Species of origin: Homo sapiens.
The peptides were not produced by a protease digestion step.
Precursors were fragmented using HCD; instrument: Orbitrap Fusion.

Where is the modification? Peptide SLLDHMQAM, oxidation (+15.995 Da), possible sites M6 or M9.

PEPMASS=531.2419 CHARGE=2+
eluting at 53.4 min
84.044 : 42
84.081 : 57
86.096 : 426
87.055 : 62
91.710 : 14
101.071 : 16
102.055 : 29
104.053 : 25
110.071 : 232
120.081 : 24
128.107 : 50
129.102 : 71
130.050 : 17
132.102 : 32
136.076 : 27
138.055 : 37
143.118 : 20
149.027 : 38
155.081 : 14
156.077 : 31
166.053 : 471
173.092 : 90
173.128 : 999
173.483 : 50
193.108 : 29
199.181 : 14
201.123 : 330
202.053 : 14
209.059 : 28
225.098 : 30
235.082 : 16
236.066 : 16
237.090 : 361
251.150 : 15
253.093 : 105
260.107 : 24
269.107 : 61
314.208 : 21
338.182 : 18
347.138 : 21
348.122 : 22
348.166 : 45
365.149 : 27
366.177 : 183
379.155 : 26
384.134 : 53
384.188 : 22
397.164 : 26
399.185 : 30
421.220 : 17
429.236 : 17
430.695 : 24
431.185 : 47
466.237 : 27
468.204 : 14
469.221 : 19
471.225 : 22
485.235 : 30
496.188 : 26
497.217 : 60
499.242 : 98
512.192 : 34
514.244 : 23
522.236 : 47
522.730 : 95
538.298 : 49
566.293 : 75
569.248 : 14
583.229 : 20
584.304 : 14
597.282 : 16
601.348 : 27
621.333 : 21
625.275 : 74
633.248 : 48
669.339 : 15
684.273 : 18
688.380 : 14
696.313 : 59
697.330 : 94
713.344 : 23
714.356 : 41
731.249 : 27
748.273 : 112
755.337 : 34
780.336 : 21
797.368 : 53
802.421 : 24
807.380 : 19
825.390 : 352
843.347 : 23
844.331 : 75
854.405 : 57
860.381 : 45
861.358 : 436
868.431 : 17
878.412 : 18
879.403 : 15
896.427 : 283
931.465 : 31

On the basis of y1 at 166.053, y2 at 237.090 and b7 at 825.390, the site that fits is M9, not M6. SLLDHMQAM[Oxidation], modified at M9.

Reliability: confident
Fragment annotation: 166.053 = y1 | 237.090 = y2 | 365.149 = y3 | 496.188 = y4 | 633.248 = y5 | 748.273 = y6 | 861.358 = y7 | 431.185 = y7 2+ | 201.123 = b2 | 314.208 = b3 | 429.236 = b4 | 566.293 = b5 | 697.330 = b6 | 825.390 = b7 | 896.427 = b8 | 102.055 = y1-CH4SO | 173.092 = y2-CH4SO | 347.138 = y3-H2O | 348.122 = y3-NH3 | 569.248 = y5-CH4SO | 684.273 = y6-CH4SO | 731.249 = y6-NH3 | 843.347 = y7-H2O | 844.331 = y7-NH3 | 399.185 = y7-CH4SO 2+ | 807.380 = b7-H2O | 878.412 = b8-H2O | 879.403 = b8-NH3 | 173.128 = a2 | 538.298 = a5 | 669.339 = a6 | 868.431 = a8 | 499.242 = precursor-CH4SO 2+ | 522.236 = precursor-H2O 2+ | 522.730 = precursor-NH3 2+ | 225.098 = int DH-CO | 253.093 = int DH | 260.107 = int MQ | 269.107 = int HM | 366.177 = int LDH | 384.134 = int DHM | 397.164 = int HMQ | 468.204 = int HMQA | 497.217 = int LDHM | 512.192 = int DHMQ | 84.044 = imm(Q-NH3) | 86.096 = imm(L/I) | 101.071 = imm(Q) | 104.053 = imm(M) | 110.071 = imm(H)
Further peaks fit a co-eluting peptide: RLM[Oxidation]ALSNEI/2 at m/z 531.79, with 132.102 = y1 | 601.348 = b5 | 688.380 = b6 | 802.421 = b7 | 931.465 = b8